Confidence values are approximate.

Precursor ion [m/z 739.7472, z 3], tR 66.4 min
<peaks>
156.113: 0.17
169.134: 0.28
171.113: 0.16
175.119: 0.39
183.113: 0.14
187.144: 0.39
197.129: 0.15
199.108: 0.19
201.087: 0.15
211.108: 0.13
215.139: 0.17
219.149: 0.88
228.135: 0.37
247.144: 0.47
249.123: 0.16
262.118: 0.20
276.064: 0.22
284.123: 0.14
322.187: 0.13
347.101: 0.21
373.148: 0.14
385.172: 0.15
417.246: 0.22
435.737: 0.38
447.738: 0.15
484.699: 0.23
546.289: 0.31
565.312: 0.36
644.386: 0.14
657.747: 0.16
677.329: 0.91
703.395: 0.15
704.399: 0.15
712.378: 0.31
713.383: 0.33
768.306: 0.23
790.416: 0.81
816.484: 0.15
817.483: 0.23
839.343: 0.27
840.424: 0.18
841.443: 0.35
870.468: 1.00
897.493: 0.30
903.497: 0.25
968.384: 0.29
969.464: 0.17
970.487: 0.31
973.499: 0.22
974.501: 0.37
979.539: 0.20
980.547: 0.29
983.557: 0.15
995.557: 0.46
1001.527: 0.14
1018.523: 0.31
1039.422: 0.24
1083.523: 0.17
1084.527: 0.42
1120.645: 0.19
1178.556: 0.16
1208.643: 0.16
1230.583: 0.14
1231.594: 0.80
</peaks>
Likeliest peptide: INPVTLATSHSLIPELEINR (90%)
Modifications: none | Formula: C98H165N27O31 | Mass error: +1.5 ppm | Explained intensity: 22% | Bonds covered: 6 of 19 | Protein: Transketolase-like pyrimidine-binding domain-containing protein (PSYICH_LOCUS10474, A0A9P0GGA5) | Organism: Psylliodes chrysocephalus
Fragment assignments:
<peaks>
156.113: 0.17 (?)
169.134: 0.28 (?)
171.113: 0.16 (?)
175.119: 0.39 (y1)
183.113: 0.14 (?)
187.144: 0.39 (?)
197.129: 0.15 (?)
199.108: 0.19 (?)
201.087: 0.15 (?)
211.108: 0.13 (b2-NH3)
215.139: 0.17 (?)
219.149: 0.88 (?)
228.135: 0.37 (b2)
247.144: 0.47 (?)
249.123: 0.16 (?)
262.118: 0.20 (?)
276.064: 0.22 (?)
284.123: 0.14 (?)
322.187: 0.13 (?)
347.101: 0.21 (?)
373.148: 0.14 (?)
385.172: 0.15 (?)
417.246: 0.22 (?)
435.737: 0.38 (y7^2+)
447.738: 0.15 (?)
484.699: 0.23 (?)
546.289: 0.31 (?)
565.312: 0.36 (?)
644.386: 0.14 (?)
657.747: 0.16 (?)
677.329: 0.91 (?)
703.395: 0.15 (?)
704.399: 0.15 (?)
712.378: 0.31 (?)
713.383: 0.33 (?)
768.306: 0.23 (?)
790.416: 0.81 (y14^2+)
816.484: 0.15 (?)
817.483: 0.23 (?)
839.343: 0.27 (?)
840.424: 0.18 (?)
841.443: 0.35 (?)
870.468: 1.00 (y7)
897.493: 0.30 (b9)
903.497: 0.25 (?)
968.384: 0.29 (?)
969.464: 0.17 (?)
970.487: 0.31 (?)
973.499: 0.22 (?)
974.501: 0.37 (?)
979.539: 0.20 (?)
980.547: 0.29 (?)
983.557: 0.15 (y8)
995.557: 0.46 (y18^2+)
1001.527: 0.14 (?)
1018.523: 0.31 (?)
1039.422: 0.24 (?)
1083.523: 0.17 (?)
1084.527: 0.42 (?)
1120.645: 0.19 (?)
1178.556: 0.16 (?)
1208.643: 0.16 (?)
1230.583: 0.14 (?)
1231.594: 0.80 (?)
</peaks>

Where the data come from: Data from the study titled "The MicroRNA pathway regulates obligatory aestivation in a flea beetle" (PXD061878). Organism: Psylliodes chrysocephalus. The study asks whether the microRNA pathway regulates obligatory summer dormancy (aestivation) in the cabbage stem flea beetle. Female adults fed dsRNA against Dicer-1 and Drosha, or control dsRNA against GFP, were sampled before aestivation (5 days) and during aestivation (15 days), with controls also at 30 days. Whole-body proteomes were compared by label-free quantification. Recorded for this sample: material: whole body, adult females (pool of 4). The enzyme used for digestion was trypsin. Tandem mass spectra were obtained on Q Exactive by means of HCD fragmentation.